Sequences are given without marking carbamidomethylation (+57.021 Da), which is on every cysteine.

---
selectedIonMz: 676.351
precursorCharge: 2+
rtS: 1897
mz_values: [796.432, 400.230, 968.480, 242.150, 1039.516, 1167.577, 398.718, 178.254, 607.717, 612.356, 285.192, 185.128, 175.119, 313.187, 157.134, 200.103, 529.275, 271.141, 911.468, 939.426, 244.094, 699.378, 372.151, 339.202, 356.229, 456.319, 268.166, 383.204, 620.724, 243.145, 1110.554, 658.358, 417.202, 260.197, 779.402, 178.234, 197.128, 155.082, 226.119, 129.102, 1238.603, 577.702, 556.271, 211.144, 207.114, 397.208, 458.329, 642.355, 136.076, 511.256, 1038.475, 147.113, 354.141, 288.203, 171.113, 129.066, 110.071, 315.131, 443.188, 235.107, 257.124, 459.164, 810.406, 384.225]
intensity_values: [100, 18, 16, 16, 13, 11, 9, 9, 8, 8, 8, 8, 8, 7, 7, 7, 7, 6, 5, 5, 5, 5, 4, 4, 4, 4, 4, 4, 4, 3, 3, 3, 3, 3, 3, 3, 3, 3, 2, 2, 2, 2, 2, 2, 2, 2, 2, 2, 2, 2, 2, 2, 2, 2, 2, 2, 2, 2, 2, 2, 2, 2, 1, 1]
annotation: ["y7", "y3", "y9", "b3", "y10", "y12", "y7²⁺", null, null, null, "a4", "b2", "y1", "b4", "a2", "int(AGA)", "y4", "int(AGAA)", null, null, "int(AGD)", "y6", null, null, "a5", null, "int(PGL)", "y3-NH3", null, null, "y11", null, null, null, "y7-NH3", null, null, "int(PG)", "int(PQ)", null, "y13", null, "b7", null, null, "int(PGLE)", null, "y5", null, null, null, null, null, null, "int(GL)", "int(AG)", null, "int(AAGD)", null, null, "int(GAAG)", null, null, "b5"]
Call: LAGAAGDPGLEPQR
Confidence in the match: almost certain
Mods: none | Theoretical neutral mass: 1350.6892 Da | Backbone bonds with an ion: 11 of 13 | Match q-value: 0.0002 | Measured neutral mass: 1350.687 Da

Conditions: The sample was sourced from Moorella thermoacetica ATCC 39073. Sample conditions: strain: ATCC 39073. Digested with trypsin. Note that the data were acquired on Orbitrap Fusion Lumos with HCD fragmentation.